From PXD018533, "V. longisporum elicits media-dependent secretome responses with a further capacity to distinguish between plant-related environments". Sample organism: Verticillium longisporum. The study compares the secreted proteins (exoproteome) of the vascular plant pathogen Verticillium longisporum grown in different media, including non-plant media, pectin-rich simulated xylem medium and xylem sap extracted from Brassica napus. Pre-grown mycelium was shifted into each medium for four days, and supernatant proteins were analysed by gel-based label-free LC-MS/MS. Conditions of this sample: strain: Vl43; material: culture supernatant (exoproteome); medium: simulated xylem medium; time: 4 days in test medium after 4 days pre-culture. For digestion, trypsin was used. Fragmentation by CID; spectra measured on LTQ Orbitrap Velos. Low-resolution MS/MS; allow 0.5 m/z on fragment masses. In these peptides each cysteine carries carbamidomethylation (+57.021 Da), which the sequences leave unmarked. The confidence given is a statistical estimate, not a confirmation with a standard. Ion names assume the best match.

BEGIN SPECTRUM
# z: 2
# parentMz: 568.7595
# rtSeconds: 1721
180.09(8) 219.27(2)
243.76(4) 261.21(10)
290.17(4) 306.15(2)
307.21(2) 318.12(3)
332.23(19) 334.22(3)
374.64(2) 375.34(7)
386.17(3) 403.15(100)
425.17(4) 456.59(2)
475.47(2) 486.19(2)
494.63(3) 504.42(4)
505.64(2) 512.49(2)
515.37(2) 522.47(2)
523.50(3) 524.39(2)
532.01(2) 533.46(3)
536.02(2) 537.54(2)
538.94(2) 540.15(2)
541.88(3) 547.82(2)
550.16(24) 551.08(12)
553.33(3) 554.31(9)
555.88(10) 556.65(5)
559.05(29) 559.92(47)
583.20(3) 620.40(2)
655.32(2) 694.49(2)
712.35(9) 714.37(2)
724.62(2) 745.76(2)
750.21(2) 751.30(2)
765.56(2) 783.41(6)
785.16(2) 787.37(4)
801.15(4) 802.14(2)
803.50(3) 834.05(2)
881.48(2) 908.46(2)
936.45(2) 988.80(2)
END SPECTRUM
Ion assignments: 554.31 (y4), 712.35 (y6 +GT), 783.41 (y7 +A), 425.17 (b4), 583.20 (b6 +GT), 559.92 (prec-H2O^2)
Sequence: (-17.03)-QIEAGTYDEK [0.98]
Calculated mass: 1135.5033 Da | Mass error: +1.0 ppm | Measured neutral mass: 1135.504 Da